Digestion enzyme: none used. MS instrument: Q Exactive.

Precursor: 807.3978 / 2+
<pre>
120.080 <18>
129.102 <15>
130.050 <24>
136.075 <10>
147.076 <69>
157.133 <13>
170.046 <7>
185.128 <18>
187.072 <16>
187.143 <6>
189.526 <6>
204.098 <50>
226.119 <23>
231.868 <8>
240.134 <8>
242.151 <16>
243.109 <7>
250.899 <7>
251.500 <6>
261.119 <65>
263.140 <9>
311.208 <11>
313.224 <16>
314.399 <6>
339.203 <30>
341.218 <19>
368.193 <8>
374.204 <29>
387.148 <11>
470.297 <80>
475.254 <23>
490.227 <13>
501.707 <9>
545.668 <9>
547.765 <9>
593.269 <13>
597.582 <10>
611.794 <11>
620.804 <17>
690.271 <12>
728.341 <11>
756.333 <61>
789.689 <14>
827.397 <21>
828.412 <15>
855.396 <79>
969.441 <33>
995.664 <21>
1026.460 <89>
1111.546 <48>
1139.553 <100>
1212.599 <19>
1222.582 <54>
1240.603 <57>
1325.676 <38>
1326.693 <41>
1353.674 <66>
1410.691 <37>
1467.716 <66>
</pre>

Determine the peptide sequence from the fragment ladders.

Neutral mass 1612.781 Da (precursor m/z 807.3978, 2+).

y ladder as read from the C-terminus, with water plus a proton (19.018) as the base:
y1 147.076: +128.058 = Q
y2 204.098: +57.022 = G
y3 261.119: +57.021 = G
y4 374.204: +113.085 = L/I
y5 475.254: +101.050 = T
End of the y ladder to MH+: 1138.53 = a gap of unknown composition

b series, read from the N-terminus, beginning at a proton (1.007):
b? 593.269: +592.262 = a gap of unknown composition
b? 756.333: +163.064 = Y
b? 855.396: +99.063 = V
b? 969.441: +114.045 = N
b? 1026.460: +57.019 = G
b? 1139.553: +113.093 = L/I
b? 1240.603: +101.050 = T
b? 1353.674: +113.071 = L/I
b? 1410.691: +57.017 = G
b? 1467.716: +57.025 = G
Delta (MH+ - H2O - last b): 128.06 = Q

From these steps alone: [gap 592.262]YVNGLTLGGQ. L = Leu or Ile.

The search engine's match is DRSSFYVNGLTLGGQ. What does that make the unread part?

DRSSF weighs 592.261, for the gap of 592.262.
Total: 1612.785 Da calculated, 1612.781 Da from the precursor.

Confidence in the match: 0.99
Assignments:
* 120.080 = Imm-F
* 130.050 = y1-NH3
* 136.075 = Imm-Y
* 147.076 = y1
* 187.072 = y2-NH3
* 204.098 = y2
* 243.109 = y3-H2O
* 261.119 = y3
* 263.140 = internal-YV
* 374.204 = y4
* 475.254 = y5
* 593.269 = b5
* 611.794 = b11-H2O^2
* 620.804 = b11^2
* 728.341 = a6
* 756.333 = b6
* 855.396 = b7
* 969.441 = b8
* 1026.460 = b9
* 1139.553 = b10
* 1212.599 = a11
* 1222.582 = b11-H2O
* 1240.603 = b11
* 1353.674 = b12
* 1410.691 = b13
* 1467.716 = b14